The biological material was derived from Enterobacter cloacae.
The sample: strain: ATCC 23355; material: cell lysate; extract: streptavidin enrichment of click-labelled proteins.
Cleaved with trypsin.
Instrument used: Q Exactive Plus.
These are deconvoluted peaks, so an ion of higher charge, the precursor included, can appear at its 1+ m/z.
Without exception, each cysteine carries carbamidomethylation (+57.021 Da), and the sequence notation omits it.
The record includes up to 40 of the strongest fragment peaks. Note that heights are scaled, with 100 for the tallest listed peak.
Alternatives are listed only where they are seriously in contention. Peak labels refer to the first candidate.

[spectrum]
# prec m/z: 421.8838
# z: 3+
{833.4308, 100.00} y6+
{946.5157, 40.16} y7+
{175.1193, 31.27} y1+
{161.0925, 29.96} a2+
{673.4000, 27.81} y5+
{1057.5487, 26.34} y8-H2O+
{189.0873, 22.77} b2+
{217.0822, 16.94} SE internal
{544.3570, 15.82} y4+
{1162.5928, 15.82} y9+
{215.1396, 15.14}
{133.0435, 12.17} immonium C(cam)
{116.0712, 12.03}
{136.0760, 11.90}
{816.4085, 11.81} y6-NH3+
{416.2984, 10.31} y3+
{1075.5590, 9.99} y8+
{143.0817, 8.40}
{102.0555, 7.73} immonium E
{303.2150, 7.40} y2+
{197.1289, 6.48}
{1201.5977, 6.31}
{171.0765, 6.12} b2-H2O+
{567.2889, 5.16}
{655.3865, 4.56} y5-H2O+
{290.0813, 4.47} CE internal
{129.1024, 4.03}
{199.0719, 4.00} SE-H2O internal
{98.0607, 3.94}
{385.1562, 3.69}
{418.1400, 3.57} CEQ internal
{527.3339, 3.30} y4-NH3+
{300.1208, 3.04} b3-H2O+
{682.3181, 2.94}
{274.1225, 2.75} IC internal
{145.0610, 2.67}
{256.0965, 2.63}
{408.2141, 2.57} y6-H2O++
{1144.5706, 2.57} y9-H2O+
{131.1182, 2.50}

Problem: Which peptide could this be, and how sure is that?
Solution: TSEICEQLKR
Estimated confidence: 99%

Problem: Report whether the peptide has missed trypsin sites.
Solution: 1, C-terminal to K9.

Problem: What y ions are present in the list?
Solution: y1, y2, y3, y4, y5, y6, y7, y8 and y9.

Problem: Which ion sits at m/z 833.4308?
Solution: The ion at m/z 833.4308 is y6+, corresponding to the last 6 residues (CEQLKR), charge 1+.